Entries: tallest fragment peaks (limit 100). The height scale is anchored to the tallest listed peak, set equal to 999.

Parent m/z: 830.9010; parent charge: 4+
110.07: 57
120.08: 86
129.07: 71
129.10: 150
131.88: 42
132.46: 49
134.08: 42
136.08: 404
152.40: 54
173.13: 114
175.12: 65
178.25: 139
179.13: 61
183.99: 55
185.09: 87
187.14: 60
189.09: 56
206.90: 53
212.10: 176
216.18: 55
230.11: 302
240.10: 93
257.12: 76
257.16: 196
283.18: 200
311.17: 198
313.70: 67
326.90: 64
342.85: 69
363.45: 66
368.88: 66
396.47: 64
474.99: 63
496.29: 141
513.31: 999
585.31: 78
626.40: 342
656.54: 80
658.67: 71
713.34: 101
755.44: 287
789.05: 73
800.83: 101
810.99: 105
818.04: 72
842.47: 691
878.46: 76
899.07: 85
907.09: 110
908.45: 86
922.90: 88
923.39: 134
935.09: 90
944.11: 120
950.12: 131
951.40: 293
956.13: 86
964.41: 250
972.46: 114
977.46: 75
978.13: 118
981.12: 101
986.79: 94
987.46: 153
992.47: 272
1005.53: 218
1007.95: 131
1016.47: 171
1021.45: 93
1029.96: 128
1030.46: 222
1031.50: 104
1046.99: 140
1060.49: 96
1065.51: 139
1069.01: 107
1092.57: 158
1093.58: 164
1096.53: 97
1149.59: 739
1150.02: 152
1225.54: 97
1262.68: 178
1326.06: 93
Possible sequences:
1. GATVQQQEDKVYAEMQTLLGSYSELPQLR, carrying a calcium ion in place of two protons (+37.947 Da) at an undetermined site: very likely, 90%
Protein: ATP synthase subunit delta (atpH, A0A0S3UGW7)
Observed mass: 3319.575 Da
Fragment matches: 513.31 y4; 1149.59 y10; 842.47 y7; 136.08 imm(Y); 626.40 y5; 230.11 b3; 755.44 y6; 964.41 b17-18^2; 1030.46 b18^2 13C; 1005.53 y8; 311.17 b4-18; 257.16 y4^2; 1262.68 y11; 212.10 b3-18; 1092.57 y9; 1150.02 b21-17^2; 496.29 y4-17; 1029.96 b18^2; 1069.01 y18^2; 1060.49 y18-17^2; 1021.45 b18-17^2; 922.90 b16^2; 257.12 int(QQ); 129.07 b2; 313.70 y5^2; 175.12 y1

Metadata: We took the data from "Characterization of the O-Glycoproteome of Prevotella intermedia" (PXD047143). This one is from Prevotella intermedia ATCC 25611 = DSM 20706. Recorded for this sample: strain: ATCC 25611. Proteins were cut into peptides with trypsin. MS instrument: Orbitrap Fusion Lumos.